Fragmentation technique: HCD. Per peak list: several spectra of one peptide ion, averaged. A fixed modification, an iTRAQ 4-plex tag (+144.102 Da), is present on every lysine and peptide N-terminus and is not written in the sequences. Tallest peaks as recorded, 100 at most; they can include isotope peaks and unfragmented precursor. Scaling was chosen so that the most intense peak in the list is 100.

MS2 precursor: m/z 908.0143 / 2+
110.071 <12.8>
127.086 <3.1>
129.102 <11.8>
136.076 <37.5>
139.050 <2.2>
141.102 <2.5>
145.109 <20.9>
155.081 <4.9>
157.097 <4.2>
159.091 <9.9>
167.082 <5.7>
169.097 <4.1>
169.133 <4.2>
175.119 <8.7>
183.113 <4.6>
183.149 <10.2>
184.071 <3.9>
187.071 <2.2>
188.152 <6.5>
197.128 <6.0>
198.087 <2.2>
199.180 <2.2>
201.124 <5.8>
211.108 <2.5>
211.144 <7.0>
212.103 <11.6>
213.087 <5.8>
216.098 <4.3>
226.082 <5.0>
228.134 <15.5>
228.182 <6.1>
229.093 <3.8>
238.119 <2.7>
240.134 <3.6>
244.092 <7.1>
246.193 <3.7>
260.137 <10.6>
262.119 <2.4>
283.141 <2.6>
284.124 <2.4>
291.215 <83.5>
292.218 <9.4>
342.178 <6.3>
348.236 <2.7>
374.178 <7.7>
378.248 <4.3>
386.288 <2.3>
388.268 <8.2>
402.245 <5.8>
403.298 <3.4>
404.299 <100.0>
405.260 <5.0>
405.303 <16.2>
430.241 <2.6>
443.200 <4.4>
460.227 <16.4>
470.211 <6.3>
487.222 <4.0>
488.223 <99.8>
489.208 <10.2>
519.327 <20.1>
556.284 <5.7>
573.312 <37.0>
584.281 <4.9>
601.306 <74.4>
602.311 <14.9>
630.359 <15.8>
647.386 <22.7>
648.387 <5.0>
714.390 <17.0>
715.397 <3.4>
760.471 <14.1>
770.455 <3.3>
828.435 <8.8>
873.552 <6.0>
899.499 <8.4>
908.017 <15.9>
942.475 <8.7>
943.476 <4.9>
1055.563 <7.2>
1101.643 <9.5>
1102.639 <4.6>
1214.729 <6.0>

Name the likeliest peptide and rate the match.
- DNNIINNLIQDLK 99%

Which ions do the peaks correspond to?
145.109 is cleaved tag | 216.098 is int QD-CO | 228.134 is int NI | 229.093 is int NN | 244.092 is int QD | 260.137 is b1+ | 291.215 is y1+ | 292.218 is y1+ iso1 | 342.178 is int NNI | 374.178 is b2+ | 386.288 is y2-H2O+ | 404.299 is y2+ | 405.303 is y2+ iso1 | 460.227 is a3+ | 470.211 is b3-H2O+ | 488.223 is b3+ | 519.327 is y3+ | 573.312 is a4+ | 584.281 is b4-NH3+ | 601.306 is b4+ | 602.311 is b4+ iso1 | 630.359 is y4-NH3+ | 647.386 is y4+ | 648.387 is y4+ iso1 | 714.390 is b5+ | 715.397 is b5+ iso1 | 760.471 is y5+ | 828.435 is b6+ | 873.552 is y6+ | 899.499 is precursor-NH3++ | 908.017 is precursor++ | 942.475 is b7+ | 943.476 is b7+ iso1 | 1055.563 is b8+ | 1101.643 is y8+ | 1102.639 is y8+ iso1 | 1214.729 is y9+

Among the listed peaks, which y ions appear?
y1, y2, y3, y4, y5, y6, y8 and y9.

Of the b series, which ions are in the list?
b1, b2, b3, b4, b5, b6, b7 and b8.